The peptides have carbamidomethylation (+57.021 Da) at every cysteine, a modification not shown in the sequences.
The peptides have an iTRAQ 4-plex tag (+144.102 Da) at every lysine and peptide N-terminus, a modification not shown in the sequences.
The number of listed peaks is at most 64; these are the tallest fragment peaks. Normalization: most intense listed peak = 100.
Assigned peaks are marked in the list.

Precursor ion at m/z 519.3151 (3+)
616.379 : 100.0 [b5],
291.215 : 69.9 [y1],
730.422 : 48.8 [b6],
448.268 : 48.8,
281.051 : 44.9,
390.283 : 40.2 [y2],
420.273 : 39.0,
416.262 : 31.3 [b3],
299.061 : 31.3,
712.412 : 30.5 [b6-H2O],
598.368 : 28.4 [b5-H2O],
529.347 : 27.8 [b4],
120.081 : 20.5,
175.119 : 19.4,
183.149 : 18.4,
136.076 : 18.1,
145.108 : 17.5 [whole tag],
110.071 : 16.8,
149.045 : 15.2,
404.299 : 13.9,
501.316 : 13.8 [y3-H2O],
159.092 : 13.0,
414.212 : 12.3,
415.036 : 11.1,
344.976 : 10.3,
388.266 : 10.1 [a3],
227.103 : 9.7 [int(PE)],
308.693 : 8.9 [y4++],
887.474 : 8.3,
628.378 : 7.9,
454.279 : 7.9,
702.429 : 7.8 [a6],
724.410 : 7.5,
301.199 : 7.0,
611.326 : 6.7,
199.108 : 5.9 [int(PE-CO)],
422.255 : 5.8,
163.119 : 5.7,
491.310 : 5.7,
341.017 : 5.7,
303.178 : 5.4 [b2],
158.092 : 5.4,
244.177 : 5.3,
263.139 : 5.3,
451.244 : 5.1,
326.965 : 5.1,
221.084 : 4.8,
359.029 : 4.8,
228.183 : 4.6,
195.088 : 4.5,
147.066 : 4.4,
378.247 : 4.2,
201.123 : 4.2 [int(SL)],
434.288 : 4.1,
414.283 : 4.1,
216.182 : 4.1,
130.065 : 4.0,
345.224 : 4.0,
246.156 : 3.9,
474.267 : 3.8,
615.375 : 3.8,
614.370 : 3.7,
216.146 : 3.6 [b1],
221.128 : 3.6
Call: ASLLSNPIPEVK
Estimated confidence: firm
PTMs: only the fixed ones
Molecular formula: C65[13C]6H122N16[15N]2O20
Calculated monoisotopic mass: 1554.9225 Da
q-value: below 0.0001
From protein: Sperm microtubule associated protein 2 (Spmap2, Q9JMB1)
Protein positions: 9-20
Protein's organism: Mus musculus
Neutral mass: 1554.923 Da
Stretches of unproven order: P7-I8, P9-E10

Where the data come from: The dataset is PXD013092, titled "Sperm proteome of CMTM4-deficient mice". The sample was sourced from Mus musculus. Sample details: material: sperm; itraq mix: Cmtm4 knockout and wild type. Protease for the digest: trypsin. Instrument: Q Exactive.